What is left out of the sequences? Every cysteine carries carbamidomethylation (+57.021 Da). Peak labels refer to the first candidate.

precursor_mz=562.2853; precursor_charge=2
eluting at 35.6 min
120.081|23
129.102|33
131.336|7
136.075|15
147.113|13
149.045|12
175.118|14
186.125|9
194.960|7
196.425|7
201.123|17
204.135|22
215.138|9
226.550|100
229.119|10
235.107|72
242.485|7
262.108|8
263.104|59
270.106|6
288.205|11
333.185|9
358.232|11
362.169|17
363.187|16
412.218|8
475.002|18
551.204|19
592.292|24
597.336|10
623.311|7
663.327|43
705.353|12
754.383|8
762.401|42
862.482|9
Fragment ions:
147.113 y1 +K
363.187 y3 +SE
592.292 y6 +GTA
663.327 y7 +A
762.401 y8 +V
263.104 b2 +DF
362.169 b3 +V
129.102 y1-H2O
235.107 a2
120.081 imm F
Peptide call: DFVVAGTASEK [confident]
Modified residues: none | Calculated monoisotopic mass: 1122.5557 Da | Mass error: +0.3 ppm | Explained intensity: 48% | Cleavages seen: 6 of 10 | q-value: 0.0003 | Precursor neutral mass: 1122.556 Da | Residues the ladder does not order: D1-F2, G6-A8, S9-E10

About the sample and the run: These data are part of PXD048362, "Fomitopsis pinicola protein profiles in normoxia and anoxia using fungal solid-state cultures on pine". The sample material stems from Fomitopsis pinicola. Protease: trypsin. The peptides were measured on Orbitrap Exploris 480.